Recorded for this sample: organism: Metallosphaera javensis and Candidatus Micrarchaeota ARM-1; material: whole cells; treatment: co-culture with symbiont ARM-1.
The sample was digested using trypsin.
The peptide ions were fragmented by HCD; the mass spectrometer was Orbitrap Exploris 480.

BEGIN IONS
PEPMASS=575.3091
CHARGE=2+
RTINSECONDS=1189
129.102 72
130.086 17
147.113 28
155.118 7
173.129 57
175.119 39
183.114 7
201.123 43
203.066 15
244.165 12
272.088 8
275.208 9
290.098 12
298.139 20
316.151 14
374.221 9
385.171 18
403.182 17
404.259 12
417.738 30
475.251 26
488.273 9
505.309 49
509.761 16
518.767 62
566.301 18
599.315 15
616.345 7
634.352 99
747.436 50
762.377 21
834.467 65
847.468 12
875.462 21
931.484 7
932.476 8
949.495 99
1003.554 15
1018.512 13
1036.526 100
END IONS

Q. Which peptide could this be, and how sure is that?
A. LSDSLETTKR, 0.99

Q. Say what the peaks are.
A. 175.119 y1 | 404.259 y3 | 505.309 y4 | 634.352 y5 | 747.436 y6 | 374.221 y6²⁺ | 834.467 y7 | 417.738 y7²⁺ | 949.495 y8 | 475.251 y8²⁺ | 1036.526 y9 | 518.767 y9²⁺ | 201.123 b2 | 316.151 b3 | 403.182 b4 | 616.345 y5-H2O | 931.484 y8-H2O | 932.476 y8-NH3 | 1018.512 y9-H2O | 509.761 y9-H2O²⁺ | 183.114 b2-H2O | 298.139 b3-H2O | 385.171 b4-H2O | 173.129 a2 | 566.301 precursor-H2O²⁺ | 203.066 internal SD | 272.088 internal SDS-H2O | 290.098 internal SDS

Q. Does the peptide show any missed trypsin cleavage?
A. 1 found, after K9.